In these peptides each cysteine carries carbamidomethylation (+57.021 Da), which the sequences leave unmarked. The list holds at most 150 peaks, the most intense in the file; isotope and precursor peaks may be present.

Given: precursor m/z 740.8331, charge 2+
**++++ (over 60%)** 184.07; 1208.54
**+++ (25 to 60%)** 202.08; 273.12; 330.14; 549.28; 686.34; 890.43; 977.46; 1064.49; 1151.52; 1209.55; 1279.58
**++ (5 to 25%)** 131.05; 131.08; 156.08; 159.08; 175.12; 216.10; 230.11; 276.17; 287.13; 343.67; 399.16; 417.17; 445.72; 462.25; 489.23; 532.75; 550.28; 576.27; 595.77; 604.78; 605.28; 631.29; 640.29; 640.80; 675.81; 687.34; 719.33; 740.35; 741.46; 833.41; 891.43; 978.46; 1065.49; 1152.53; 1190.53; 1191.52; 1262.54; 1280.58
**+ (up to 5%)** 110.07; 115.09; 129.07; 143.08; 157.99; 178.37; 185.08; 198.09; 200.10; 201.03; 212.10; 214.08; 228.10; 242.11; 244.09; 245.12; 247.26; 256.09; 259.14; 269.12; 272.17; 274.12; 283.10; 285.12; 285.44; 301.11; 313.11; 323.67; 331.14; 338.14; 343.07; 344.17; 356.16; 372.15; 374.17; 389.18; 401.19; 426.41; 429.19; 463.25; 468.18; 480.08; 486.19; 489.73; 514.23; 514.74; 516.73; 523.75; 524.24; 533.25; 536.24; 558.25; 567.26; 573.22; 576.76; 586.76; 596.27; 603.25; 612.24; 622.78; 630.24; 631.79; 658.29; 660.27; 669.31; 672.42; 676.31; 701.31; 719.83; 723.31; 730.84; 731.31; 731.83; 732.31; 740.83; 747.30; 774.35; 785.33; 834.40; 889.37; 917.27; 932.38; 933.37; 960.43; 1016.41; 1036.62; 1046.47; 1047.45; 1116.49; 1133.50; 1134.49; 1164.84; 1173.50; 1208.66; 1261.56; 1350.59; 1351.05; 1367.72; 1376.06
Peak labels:
175.12 y1
276.17 y2
462.25 y3
549.28 y4
686.34 y5
833.41 y6
890.43 y7
445.72 y7^2+
977.46 y8
489.23 y8^2+
1064.49 y9
532.75 y9^2+
1151.52 y10
576.27 y10^2+
1208.54 y11
604.78 y11^2+
1279.58 y12
640.29 y12^2+
675.81 y13^2+
131.05 b1
202.08 b2
273.12 b3
330.14 b4
417.17 b5
932.38 b10
603.25 b12^2+
259.14 y2-NH3
669.31 y5-NH3
960.43 y8-NH3
1046.47 y9-H2O
523.75 y9-H2O^2+
567.26 y10-H2O^2+
1190.53 y11-H2O
1191.52 y11-NH3
595.77 y11-H2O^2+
631.29 y12-H2O^2+
184.07 b2-H2O
399.16 b5-H2O
486.19 b6-H2O
573.22 b7-H2O
630.24 b8-H2O
245.12 a3
389.18 a5
731.83 p-H2O^2+
732.31 p-NH3^2+
740.83 p^2+
115.09 internal AA-CO
129.07 internal AG
143.08 internal AA
198.09 internal AGS-H2O
200.10 internal AAG
216.10 internal AGS
287.13 internal AAGS
429.19 internal SGFH
110.07 imm H
185.08 b2-H2O isotope
274.12 b3 isotope
331.14 b4 isotope
463.25 y3 isotope
489.73 y8^2+ isotope
524.24 y9-H2O^2+ isotope
533.25 y9^2+ isotope
550.28 y4 isotope
576.76 y10^2+ isotope
596.27 y11-H2O^2+ isotope
605.28 y11^2+ isotope
631.79 y12-H2O^2+ isotope
640.80 y12^2+ isotope
676.31 y13^2+ isotope
687.34 y5 isotope
834.40 y6 isotope
891.43 y7 isotope
978.46 y8 isotope
1065.49 y9 isotope
1152.53 y10 isotope
1209.55 y11 isotope
1280.58 y12 isotope
Match: [+43.0058]-SAAGSSSGFHSWTR
Confidence: 99%
Calculated mass: 1479.6491 Da | Matched intensity: 80% | From protein: Neurofilament heavy polypeptide (NEFH, P12036) | Position in protein: 39-52 | Species: Homo sapiens

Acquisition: Sampled organism(s): Homo sapiens. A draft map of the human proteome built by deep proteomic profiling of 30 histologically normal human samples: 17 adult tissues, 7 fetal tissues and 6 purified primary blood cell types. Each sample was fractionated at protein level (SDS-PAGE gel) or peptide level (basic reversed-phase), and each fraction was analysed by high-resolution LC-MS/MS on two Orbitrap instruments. The sample: clinical group: histologically normal; time: adult; material: spinal cord; extract: basic reversed-phase peptide fractionation; method: basic reversed-phase fractionation, LTQ Orbitrap Elite; fraction: 10. The digest was prepared with trypsin. Dissociation method: HCD.